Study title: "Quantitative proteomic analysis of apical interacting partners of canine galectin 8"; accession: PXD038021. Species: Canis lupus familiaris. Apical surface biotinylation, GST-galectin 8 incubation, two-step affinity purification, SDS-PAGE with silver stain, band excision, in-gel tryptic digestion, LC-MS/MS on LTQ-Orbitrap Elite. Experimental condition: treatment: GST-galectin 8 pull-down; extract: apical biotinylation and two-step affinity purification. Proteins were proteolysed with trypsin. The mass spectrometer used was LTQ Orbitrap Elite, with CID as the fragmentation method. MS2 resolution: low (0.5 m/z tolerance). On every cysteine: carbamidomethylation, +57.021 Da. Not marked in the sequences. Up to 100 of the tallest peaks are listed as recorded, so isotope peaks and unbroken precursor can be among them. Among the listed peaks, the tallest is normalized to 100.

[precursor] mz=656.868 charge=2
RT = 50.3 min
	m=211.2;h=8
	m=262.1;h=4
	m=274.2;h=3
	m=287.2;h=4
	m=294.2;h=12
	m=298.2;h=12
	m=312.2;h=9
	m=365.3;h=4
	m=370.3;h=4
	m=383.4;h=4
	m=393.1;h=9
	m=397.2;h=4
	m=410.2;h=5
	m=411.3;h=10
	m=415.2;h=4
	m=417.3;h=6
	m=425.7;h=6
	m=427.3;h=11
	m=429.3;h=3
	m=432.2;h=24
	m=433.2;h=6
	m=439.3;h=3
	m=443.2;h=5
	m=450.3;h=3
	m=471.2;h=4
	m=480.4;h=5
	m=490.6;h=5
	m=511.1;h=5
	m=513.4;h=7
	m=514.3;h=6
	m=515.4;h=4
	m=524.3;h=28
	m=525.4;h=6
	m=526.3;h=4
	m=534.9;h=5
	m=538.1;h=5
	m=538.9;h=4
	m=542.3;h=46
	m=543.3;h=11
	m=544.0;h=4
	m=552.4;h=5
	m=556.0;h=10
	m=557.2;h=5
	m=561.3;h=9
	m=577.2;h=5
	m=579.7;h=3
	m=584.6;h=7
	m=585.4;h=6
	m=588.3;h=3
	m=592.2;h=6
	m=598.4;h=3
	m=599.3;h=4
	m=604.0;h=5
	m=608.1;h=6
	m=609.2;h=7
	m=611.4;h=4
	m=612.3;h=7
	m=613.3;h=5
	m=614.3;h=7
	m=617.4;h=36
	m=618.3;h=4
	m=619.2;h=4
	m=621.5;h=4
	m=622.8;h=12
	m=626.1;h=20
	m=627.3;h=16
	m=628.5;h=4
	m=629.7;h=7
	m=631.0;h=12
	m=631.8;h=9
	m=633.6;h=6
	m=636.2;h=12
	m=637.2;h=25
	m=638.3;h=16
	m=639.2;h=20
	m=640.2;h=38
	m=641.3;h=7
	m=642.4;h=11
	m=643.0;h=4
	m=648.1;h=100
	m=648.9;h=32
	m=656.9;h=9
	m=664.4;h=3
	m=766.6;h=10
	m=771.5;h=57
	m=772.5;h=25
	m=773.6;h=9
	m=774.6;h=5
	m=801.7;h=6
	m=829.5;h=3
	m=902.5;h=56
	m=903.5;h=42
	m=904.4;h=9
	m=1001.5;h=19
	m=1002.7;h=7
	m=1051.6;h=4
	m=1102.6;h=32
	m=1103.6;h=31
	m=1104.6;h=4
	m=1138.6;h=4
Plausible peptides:
1) PITVMIPEAVSR 99%
Mods: none; Intensity explained: 42%; Protein: Clusterin (CLU, P25473); Position in protein: 410-421; Order taken from the database: P1-I2, I6-P7, A9-V10
Peak labels: 211.2 (b2) | 262.1 (y2) | 294.2 (b3-H2O) | 312.2 (b3) | 393.1 (b4-H2O) | 411.3 (b4) | 432.2 (y4) | 433.2 (y4 M+1) | 524.3 (b5-H2O) | 525.4 (b5-H2O M+1) | 542.3 (b5) | 543.3 (b5 M+1) | 561.3 (y5) | 648.1 (parent-H2O++) | 771.5 (y7) | 772.5 (y7 M+1) | 902.5 (y8) | 1001.5 (y9) | 1002.7 (y9 M+1) | 1051.6 (b10) | 1102.6 (y10) | 1138.6 (b11)